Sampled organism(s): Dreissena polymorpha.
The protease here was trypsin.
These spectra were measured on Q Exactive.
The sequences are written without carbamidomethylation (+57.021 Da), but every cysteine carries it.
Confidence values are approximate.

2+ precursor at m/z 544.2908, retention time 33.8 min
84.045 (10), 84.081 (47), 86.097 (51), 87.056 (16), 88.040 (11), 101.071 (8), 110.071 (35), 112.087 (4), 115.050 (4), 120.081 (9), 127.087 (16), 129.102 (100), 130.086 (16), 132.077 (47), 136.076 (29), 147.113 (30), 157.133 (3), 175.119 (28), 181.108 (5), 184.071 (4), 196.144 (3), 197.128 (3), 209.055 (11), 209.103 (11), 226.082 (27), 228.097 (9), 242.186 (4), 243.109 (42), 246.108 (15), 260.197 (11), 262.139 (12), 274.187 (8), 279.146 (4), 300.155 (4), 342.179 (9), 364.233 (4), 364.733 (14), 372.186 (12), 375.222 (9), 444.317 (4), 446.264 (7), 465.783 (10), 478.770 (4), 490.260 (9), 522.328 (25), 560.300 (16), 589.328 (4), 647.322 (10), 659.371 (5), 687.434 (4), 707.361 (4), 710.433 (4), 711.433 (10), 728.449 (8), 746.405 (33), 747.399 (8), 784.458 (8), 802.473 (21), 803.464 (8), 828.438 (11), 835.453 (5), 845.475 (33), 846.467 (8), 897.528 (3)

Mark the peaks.
147.11 [y1] | 262.14 [y2] | 375.22 [y3] | 446.26 [y4] | 560.30 [y5] | 659.37 [y6] | 746.41 [y7] | 845.48 [y8] | 243.11 [b2] | 342.18 [b3] | 129.10 [y1-18] | 130.09 [y1-17] | 828.44 [y8-17] | 226.08 [b2-17] | 87.06 [a1] | 300.16 [int. ALD] | 372.19 [int. SVNA] | 84.05 [imm(Q-17)] | 84.08 [imm(K-17)] | 86.10 [imm(L/I)] | 88.04 [imm(D)] | 101.07 [imm(Q)]

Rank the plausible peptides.
- NQVSVNALDK [near certain]

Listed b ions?
b2 and b3.

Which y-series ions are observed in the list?
y1, y2, y3, y4, y5, y6, y7 and y8.

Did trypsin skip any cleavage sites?
Zero.